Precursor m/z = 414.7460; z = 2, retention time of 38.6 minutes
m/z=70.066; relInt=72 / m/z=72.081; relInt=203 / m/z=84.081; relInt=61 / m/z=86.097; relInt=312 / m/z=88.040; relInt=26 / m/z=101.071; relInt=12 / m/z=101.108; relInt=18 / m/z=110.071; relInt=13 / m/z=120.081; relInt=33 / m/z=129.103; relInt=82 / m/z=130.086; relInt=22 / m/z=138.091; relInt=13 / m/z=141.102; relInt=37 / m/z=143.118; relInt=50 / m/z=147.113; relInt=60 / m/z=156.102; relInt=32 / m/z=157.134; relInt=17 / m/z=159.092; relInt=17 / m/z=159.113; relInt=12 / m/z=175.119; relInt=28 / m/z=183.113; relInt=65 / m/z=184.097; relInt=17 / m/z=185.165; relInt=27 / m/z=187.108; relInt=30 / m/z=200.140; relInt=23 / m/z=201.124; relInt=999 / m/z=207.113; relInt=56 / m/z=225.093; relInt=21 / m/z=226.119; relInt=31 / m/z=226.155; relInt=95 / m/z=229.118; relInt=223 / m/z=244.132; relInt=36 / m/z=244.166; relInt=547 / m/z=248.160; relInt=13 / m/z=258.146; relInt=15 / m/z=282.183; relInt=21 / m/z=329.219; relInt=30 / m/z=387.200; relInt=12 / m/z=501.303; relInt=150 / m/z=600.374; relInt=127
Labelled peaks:
* 147.11 = y1 +K
* 244.17 = y2 +P
* 501.30 = y5 +SGL
* 600.37 = y6 +V
* 229.12 = b2 +DL
* 129.10 = y1-H2O
* 130.09 = y1-NH3
* 226.16 = y2-H2O
* 88.04 = a1
* 201.12 = a2
* 159.11 = internal VS-CO
* 187.11 = internal VS
* 258.15 = internal SGL
* 70.07 = Imm-P
* 72.08 = Imm-V
* 84.08 = Imm-K-NH3
* 86.10 = Imm-L/I
* 101.11 = Imm-K
Interpretation: DLVSGLPK [98%]
Calculated mass: 827.4753 Da
Bond coverage: 4 of 7
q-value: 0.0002
Measured neutral mass: 827.477 Da

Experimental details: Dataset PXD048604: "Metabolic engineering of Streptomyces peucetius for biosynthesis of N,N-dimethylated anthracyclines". Sample species: Streptomyces peucetius subsp. caesius. Cleaved with trypsin. Instrument = Q Exactive HF; fragmentation = HCD.